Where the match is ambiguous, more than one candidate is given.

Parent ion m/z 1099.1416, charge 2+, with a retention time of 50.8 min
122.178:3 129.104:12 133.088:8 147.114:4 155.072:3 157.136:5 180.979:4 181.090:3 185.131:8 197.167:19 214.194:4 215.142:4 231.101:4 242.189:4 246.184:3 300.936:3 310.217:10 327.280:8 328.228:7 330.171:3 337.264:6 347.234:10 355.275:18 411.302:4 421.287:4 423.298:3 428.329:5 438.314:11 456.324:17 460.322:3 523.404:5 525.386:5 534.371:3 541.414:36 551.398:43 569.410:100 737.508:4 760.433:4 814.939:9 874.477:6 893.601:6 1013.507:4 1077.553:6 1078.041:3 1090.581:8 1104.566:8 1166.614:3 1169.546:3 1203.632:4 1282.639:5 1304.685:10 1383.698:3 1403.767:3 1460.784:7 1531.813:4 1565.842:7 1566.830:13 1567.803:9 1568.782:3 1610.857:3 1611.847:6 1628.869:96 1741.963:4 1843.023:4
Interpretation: KIITIPAGVTVTENGNEITVK, almost certain
Molecular formula: C97H169N25O32
Calculated mass: 2196.2365 Da
Mass error: +14.6 ppm
Share of listed intensity explained: 76%
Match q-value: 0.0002
Protein match: Large ribosomal subunit protein uL6 (rplF, A0AAW9K4H2)
Observed mass: 2196.269 Da
Annotation:
129.104,y1-H2O+
147.114,y1+
214.194,a2+
215.142,internal IT
231.101,internal TE
242.189,b2+
246.184,y2+
310.217,internal IIT-H2O
327.280,a3+
328.228,internal IIT
330.171,internal VTE
337.264,b3-H2O+
347.234,y3+
355.275,b3+
428.329,a4+
438.314,b4-H2O+
456.324,b4+
460.322,y4+
541.414,a5+
551.398,b5-H2O+
569.410,b5+
737.508,b7+
760.433,y7+
814.939,y16++
874.477,y8+
893.601,b9+
1104.566,y10+
1203.632,y11+
1304.685,y12+
1403.767,y13+
1460.784,y14+
1531.813,y15+
1610.857,y16-H2O+
1611.847,y16-NH3+
1628.869,y16+
1741.963,y17+

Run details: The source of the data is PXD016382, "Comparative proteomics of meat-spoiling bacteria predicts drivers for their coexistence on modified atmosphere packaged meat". Experimental condition: material: bacterial cells; medium: meat simulation medium; time: exponential growth phase. Protease for the digest: trypsin. Run on Q Exactive HF-X, fragmented with HCD.